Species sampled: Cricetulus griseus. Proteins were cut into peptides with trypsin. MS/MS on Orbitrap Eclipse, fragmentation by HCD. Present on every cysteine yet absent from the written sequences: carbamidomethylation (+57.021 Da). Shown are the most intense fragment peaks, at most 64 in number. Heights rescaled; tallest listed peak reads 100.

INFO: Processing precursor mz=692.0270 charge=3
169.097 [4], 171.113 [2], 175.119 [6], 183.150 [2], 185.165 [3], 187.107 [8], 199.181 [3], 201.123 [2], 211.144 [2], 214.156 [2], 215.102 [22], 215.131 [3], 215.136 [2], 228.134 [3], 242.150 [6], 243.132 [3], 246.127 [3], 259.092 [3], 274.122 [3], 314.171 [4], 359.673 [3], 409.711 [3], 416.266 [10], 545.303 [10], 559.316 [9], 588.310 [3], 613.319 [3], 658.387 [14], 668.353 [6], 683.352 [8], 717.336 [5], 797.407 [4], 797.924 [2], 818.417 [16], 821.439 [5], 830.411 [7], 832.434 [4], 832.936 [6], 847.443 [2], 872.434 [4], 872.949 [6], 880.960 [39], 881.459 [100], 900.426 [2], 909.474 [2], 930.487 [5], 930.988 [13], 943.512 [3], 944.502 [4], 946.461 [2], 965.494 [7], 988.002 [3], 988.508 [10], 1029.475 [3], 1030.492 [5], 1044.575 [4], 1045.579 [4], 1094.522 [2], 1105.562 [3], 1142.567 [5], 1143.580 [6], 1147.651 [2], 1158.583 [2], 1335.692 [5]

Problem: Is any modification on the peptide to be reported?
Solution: No.

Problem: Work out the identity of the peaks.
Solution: 175.119 y1 +R, 416.266 y4 +GLA, 545.303 y5 +E, 658.387 y6 +L, 818.417 y7 +C, 409.711 y7^2, 1044.575 y9 +LL, 832.434 y14^2, 880.960 y15^2 +P, 930.487 y16^2 +V, 988.002 y17^2 +D, 215.102 b2 +VD, 314.171 b3 +V, 1030.492 b9, 1143.580 b10 +L, 872.434 y15-NH3^2, 187.107 a2, 242.150 internal GLA, 717.336 internal PANRYD, 832.936 y14^2 13C, 1045.579 y9 13C

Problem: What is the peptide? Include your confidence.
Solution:
1. VDVPANRYDLLCLEGLAR, 0.99

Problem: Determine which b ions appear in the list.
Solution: b2, b3, b9 and b10.

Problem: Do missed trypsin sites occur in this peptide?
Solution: 1 found, after R7.

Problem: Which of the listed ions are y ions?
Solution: y1, y4, y5, y6, y7, y9, y14, y15, y16 and y17.

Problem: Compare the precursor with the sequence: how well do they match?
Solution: Theory gives m/z 692.0298; the error is then -4.1 ppm.